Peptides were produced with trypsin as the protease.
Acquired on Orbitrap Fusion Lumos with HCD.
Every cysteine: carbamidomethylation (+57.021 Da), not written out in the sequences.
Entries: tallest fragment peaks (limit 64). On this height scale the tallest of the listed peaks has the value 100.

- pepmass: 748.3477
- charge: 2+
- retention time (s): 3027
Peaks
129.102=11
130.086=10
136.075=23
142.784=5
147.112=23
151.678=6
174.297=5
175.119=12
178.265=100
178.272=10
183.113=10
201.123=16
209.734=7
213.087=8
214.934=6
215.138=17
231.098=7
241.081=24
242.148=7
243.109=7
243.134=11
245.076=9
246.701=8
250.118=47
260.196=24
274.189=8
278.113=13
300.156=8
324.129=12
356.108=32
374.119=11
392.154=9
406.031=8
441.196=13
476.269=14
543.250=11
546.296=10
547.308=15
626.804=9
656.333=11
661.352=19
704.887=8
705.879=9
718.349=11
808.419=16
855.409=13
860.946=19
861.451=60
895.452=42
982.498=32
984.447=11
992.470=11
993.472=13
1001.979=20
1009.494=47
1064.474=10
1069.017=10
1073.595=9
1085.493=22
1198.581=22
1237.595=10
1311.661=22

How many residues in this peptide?
The peptide has 13 residues.

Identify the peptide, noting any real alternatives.
EEDLNSFNATDLK
Reliability: 99%

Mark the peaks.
{"147.112": "y1", "260.196": "y2", "476.269": "y4", "547.308": "y5", "661.352": "y6", "808.419": "y7", "895.452": "y8", "1009.494": "y9", "1237.595": "y11", "374.119": "b3", "129.102": "y1-H2O", "130.086": "y1-NH3", "992.470": "y9-NH3", "241.081": "b2-H2O", "356.108": "b3-H2O", "231.098": "a2", "993.472": "y9-NH3 isotope"}